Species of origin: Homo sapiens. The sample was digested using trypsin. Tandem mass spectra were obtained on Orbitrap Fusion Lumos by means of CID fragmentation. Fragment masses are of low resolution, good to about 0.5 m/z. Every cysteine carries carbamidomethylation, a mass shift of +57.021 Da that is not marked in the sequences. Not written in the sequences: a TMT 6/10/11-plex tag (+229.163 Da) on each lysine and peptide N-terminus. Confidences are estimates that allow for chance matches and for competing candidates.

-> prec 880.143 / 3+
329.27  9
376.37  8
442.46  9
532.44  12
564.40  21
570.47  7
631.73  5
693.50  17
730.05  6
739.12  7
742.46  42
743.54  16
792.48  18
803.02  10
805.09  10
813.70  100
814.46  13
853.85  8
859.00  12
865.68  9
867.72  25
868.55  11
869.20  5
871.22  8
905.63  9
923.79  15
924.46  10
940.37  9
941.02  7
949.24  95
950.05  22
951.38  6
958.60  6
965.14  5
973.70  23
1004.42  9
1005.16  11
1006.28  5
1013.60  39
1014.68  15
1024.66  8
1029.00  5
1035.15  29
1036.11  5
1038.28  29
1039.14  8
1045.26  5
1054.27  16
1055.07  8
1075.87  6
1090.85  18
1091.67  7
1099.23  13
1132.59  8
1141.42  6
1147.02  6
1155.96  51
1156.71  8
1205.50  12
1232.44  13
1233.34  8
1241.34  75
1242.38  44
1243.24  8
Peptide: no peptide assigned